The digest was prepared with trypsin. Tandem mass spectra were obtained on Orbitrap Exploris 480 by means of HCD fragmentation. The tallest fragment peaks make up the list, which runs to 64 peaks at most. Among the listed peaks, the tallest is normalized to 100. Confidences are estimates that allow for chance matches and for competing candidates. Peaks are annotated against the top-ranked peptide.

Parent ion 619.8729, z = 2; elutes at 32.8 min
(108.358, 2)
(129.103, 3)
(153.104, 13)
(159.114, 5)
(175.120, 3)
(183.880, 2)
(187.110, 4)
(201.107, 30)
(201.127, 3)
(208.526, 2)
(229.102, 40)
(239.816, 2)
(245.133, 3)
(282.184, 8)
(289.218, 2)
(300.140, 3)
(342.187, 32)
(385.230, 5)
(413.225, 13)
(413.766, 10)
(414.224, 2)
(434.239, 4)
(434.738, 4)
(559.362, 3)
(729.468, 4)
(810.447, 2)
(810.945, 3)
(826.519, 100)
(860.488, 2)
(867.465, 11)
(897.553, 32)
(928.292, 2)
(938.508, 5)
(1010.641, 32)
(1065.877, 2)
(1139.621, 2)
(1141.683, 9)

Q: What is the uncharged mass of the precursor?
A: That works out to 1237.731 Da: (m/z − 1.00728) × 2.

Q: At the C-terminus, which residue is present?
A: Arginine, symbol R.

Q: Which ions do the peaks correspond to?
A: y1 +R = 175.120, y5 = 559.362, y7 +GL = 729.468, y8 +P = 826.519, y8++ = 413.766, y9 +A = 897.553, y10 +L = 1010.641, y11 +M = 1141.683, b2 +PM = 229.102, b3 +L = 342.187, b4 +A = 413.225, a2 = 201.107, a4 = 385.230, internal-ML = 245.133, internal-LAP = 282.184

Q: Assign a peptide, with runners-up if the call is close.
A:
1. PMLAPGLLATVR (confidence 99%)

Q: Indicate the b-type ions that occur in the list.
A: b2, b3 and b4.

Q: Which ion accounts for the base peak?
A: The peak at m/z 826.519 is the ion y8, which here means the last 8 residues (PGLLATVR), charge 1+.

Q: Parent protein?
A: Phenylalanine--tRNA ligase beta subunit (pheT, A0A4V0YR52, Solidesulfovibrio carbinolicus), residues 553 to 564.